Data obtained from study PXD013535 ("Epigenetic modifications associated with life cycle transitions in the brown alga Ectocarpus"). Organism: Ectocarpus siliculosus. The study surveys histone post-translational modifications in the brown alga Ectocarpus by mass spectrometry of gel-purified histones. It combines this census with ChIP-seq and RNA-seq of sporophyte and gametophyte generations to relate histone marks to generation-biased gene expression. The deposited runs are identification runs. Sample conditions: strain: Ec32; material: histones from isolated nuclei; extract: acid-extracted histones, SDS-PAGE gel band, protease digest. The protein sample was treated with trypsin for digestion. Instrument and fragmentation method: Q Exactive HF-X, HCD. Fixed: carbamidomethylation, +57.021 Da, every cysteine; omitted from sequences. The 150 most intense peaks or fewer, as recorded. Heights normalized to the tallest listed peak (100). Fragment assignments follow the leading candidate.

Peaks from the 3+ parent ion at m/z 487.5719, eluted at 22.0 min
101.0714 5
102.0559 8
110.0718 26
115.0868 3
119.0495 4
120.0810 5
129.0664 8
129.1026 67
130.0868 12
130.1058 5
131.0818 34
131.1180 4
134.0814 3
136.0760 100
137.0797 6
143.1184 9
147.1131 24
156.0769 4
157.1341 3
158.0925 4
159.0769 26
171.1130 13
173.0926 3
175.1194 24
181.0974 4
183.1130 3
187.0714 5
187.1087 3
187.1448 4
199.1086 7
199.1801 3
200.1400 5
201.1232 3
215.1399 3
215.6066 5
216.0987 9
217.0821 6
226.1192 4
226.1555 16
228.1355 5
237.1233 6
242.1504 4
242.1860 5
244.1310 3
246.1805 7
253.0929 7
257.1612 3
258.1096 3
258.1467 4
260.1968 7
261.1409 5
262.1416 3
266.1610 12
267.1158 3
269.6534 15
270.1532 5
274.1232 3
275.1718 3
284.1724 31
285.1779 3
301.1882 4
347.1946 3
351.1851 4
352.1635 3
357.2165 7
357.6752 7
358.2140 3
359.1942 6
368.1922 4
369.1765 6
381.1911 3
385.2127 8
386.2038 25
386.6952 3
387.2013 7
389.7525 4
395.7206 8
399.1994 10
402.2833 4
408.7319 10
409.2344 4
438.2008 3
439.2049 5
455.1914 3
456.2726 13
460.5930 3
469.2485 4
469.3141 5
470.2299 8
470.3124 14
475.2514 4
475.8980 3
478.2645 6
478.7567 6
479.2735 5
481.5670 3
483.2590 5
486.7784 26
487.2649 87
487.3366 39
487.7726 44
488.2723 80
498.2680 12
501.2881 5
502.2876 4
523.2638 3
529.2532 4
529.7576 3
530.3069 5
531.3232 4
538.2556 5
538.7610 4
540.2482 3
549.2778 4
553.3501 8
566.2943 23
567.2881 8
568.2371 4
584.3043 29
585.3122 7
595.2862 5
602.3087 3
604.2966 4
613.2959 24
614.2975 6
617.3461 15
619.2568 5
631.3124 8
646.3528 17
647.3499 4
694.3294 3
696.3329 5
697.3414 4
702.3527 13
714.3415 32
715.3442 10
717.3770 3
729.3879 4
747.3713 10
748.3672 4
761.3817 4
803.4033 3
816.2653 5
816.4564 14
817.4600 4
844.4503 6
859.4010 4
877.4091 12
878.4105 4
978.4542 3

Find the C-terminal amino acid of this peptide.
Lysine, i.e. K.

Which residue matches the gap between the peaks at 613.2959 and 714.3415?
That is a gap of 101.0456, so it matches threonine (T) (residue mass 101.0477).

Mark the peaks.
101.0714 [AG-CO internal] | 102.0559 [E immonium] | 110.0718 [H immonium] | 120.0810 [b3-H2O^2+] | 129.0664 [AG internal] | 129.1026 [y1-H2O] | 130.0868 [y1-NH3] | 130.1058 [y1-H2O iso1] | 136.0760 [Y immonium] | 137.0797 [Y immonium iso1] | 147.1131 [y1] | 159.0769 [GE-CO internal] | 171.1130 [PT-CO internal] | 181.0974 [PT-H2O internal] | 183.1130 [b2-NH3] | 187.0714 [GE internal] | 199.1086 [PT internal] | 200.1400 [b2] | 217.0821 [TD internal] | 253.0929 [DH internal] | 257.1612 [b3] | 258.1096 [AGE internal] | 266.1610 [y2-H2O] | 284.1724 [y2] | 285.1779 [y2 iso1] | 352.1635 [VDH internal] | 357.6752 [y6^2+] | 368.1922 [b4-H2O] | 369.1765 [b4-NH3] | 381.1911 [y3-H2O] | 386.2038 [b4] | 399.1994 [y3] | 439.2049 [y7^2+] | 481.5670 [prec-H2O^3+] | 483.2590 [b5] | 498.2680 [y4] | 529.2532 [y9-H2O^2+] | 529.7576 [y9-H2O^2+ iso1] | 538.2556 [y9^2+] | 538.7610 [y9^2+ iso1] | 566.2943 [b6-H2O] | 584.3043 [b6] | 585.3122 [b6 iso1] | 595.2862 [y5-H2O] | 613.2959 [y5] | 614.2975 [y5 iso1] | 696.3329 [y6-H2O] | 697.3414 [y6-H2O iso1] | 714.3415 [y6] | 715.3442 [y6 iso1] | 747.3713 [b7] | 859.4010 [y7-H2O] | 877.4091 [y7] | 878.4105 [y7 iso1] | 978.4542 [y8]

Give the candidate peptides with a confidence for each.
KAGEPTYTDVDHK [confident, 99%]

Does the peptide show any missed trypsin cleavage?
1, located after K1.

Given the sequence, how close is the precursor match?
-0.3 ppm, based on a calculated m/z of 487.5721.

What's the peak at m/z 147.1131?
The signal at m/z 147.1131 corresponds to y1, namely the last residue (K), charge 1+.